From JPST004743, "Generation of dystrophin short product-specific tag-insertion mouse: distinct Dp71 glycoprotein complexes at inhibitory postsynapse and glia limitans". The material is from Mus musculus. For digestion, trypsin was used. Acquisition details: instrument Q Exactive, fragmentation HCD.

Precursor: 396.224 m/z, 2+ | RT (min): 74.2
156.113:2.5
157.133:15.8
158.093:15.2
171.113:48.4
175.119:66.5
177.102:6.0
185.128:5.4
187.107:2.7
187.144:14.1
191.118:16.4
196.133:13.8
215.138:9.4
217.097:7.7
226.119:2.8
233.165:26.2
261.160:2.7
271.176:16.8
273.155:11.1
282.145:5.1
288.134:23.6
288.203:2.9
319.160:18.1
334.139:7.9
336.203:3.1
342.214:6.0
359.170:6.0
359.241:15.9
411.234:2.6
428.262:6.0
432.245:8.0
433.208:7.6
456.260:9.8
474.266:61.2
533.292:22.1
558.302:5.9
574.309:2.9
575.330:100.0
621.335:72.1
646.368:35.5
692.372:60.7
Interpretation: VAFS[Formyl]ALR
Certainty: 0.90
Modifications: formylation on S4
Chemical formula: C36H58N10O10
Matched intensity: 54%
Cleavages seen: 6 of 6
Interpreted peaks: y5 at 621.335; y1 at 175.119; y4 at 474.266; y6 at 692.372; b2 at 171.113; y2-NH3 at 271.176; y3 at 359.241; int AL-CO at 157.133; y1-NH3 at 158.093; y4-H2O at 456.260; int AFS[Formyl] at 334.139; b4 at 433.208; y3-NH3 at 342.214; int AL at 185.128; y2 at 288.203